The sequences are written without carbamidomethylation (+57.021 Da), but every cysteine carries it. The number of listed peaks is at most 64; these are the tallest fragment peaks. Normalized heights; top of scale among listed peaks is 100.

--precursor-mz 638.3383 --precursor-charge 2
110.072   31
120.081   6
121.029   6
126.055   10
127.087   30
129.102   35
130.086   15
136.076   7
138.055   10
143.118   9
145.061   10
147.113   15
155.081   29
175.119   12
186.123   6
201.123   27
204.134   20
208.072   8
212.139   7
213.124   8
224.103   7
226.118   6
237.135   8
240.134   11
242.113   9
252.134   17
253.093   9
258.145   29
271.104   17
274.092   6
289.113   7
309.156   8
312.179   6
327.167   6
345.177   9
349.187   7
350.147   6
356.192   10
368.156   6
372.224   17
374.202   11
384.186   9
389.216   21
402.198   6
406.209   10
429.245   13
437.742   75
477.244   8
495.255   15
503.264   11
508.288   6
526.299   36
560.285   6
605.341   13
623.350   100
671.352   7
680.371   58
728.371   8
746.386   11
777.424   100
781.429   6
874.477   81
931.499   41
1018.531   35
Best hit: SGISGPPGPPGPAGK
Match confidence: almost certain
Other possibilities: none close
Chemical formula: C56H90N16O18
Error: +0.1 ppm
Bonds covered: 12 of 14
From protein: Collagen alpha-2(I) chain (COL1A2, P08123)
Protein's organism: Homo sapiens
Precursor neutral mass: 1274.662 Da
Identified fragments:
internal-GP-CO	127.087
y1-H2O	129.102
y1-NH3	130.086
b2	145.061
y1	147.113
internal-GP	155.081
y2-H2O	186.123
internal-IS	201.123
y2	204.134
internal-SGP-H2O	224.103
internal-GPA	226.118
b3-H2O	240.134
internal-SGP	242.113
internal-GPP	252.134
b3	258.145
internal-GPPG	309.156
y7^2	312.179
b4-H2O	327.167
b4	345.177
internal-PPGP	349.187
y4	372.224
a5	374.202
b5-H2O	384.186
y9^2	389.216
b5	402.198
internal-PGPPG	406.209
y5	429.245
y10^2	437.742
internal-PPGPAG	477.244
internal-PPGPPG	503.264
y6	526.299
y7	623.350
y8	680.371
y9	777.424
y10	874.477
y11	931.499
y12	1018.531

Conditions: Taxon: Homo sapiens. Recorded for this sample: strain: normal human dermal fibroblasts (primary); material: cell culture supernatant (secreted proteins); treatment: untreated control; method: label-free DDA, Q Exactive. MS/MS fragmentation: HCD.